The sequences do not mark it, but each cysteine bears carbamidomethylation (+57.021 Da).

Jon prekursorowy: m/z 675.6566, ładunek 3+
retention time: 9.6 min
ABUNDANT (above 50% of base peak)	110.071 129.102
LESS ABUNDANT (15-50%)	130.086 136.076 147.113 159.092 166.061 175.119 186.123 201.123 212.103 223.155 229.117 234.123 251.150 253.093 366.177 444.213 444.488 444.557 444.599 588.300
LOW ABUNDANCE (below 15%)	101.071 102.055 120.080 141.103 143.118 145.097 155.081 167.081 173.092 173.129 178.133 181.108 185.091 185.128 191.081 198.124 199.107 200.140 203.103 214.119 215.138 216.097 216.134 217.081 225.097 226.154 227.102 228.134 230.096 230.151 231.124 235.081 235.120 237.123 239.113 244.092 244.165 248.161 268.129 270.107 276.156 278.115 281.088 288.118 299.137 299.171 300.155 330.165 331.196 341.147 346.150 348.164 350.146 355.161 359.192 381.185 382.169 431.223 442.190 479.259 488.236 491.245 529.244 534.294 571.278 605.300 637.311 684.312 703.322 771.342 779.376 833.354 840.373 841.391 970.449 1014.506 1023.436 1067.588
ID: LHDIYWNDKHDPNETK, 0.99
PTMs: none
Calculated mass: 2023.9388 Da
Precursor error: +4.5 ppm
Share of listed intensity explained: 43%
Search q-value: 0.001
Specificity: one end was not made by the enzyme
Fragment matches: 110.071 H immonium | 129.102 y1-H2O | 136.076 Y immonium | 147.113 y1 | 251.150 b2 | 366.177 b3 | 588.300 y5 | 159.092 W immonium | 223.155 a2 | 130.086 y1-NH3 | 248.161 y2 | 348.164 b3-H2O | 341.147 int. PNE | 491.245 y4 | 840.373 y7 | 442.190 int. PNET | 102.055 E immonium | 529.244 b8^2 | 703.322 y6 | 237.123 y4-H2O^2 | 359.192 y3-H2O | 350.146 int. HDP | 230.151 y2-H2O | 571.278 y5-NH3 | 479.259 b4 | 381.185 int. DKH

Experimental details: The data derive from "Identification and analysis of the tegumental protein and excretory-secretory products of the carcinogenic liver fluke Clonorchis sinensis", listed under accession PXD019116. The study covers Rattus norvegicus and Clonorchis sinensis. Proteins in urea lysis buffer were acetone precipitated, reduced, alkylated and trypsin digested, then desalted on Strata X SPE. NanoLC (EASY-nLC 1000, C18) coupled to an LTQ Orbitrap Elite, data-dependent top-20 HCD. Sample conditions: time: adult stage. The proteins underwent trypsin digestion. The mass spectrometer was LTQ Orbitrap Elite.